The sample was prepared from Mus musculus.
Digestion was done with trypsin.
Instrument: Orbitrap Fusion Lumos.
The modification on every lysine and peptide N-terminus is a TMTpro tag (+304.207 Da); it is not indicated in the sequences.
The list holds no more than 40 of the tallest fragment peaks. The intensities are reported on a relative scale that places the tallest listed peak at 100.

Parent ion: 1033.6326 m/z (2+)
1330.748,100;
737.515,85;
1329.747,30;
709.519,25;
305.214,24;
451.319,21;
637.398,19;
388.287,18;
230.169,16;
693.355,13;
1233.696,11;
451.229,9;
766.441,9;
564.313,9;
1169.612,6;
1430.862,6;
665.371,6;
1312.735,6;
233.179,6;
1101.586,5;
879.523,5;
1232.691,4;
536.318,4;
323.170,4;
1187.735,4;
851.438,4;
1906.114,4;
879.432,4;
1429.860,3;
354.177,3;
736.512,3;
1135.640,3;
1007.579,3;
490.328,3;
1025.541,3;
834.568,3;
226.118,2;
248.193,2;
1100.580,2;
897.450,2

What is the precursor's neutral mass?
By the relation M = (m/z − 1.00728) × 2, M is 2065.251 Da.

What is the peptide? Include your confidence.
KPPQQLEWK
Reliability: 0.99
Other candidates: none in contention

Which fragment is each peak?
[(226.118, "int PQ"), (305.214, "intact tag"), (323.170, "int PPQ"), (354.177, "int PQQ"), (451.229, "int PPQQ"), (451.319, "y1"), (564.313, "int PPQQL"), (637.398, "y2"), (665.371, "y8++"), (693.355, "int PPQQLE"), (709.519, "a1"), (737.515, "b1"), (766.441, "y3"), (834.568, "b2"), (879.523, "y4"), (1007.579, "y5"), (1135.640, "y6"), (1187.735, "b5"), (1232.691, "y7"), (1329.747, "y8"), (1429.860, "b7")]

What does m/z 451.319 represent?
m/z 451.319: y1, the last residue (K), charge 1+.

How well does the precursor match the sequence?
The error is 0.0 ppm, given a calculated m/z of 1033.6326.